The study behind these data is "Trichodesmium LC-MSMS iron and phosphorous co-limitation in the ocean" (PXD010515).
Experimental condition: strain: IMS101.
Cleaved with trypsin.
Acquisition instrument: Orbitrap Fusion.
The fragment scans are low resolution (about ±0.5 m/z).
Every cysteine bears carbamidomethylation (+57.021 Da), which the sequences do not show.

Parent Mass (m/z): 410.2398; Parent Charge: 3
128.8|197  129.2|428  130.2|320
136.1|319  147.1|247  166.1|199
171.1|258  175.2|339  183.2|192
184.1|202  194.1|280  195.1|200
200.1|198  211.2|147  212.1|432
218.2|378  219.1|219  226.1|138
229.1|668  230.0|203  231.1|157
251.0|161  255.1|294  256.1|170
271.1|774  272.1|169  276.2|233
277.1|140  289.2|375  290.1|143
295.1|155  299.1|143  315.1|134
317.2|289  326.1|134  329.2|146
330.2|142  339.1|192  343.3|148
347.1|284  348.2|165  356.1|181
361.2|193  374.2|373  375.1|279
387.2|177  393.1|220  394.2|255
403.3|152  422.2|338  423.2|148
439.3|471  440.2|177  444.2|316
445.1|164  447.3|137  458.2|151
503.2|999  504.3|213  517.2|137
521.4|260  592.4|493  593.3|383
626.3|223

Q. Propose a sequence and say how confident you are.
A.
1. KVPNPTAFGVAK (0.99)

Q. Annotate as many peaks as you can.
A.
  129.2 y1-H2O
  147.1 y1
  218.2 y2
  317.2 y3
  347.1 y7(2+)
  374.2 y4
  439.3 b4
  440.2 b4 isotope
  521.4 y5
  592.4 y6

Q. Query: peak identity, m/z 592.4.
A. m/z 592.4 is identified as y6, representing the last 6 residues (AFGVAK), charge 1+.

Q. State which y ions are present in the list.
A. y1, y2, y3, y4, y5, y6 and y7.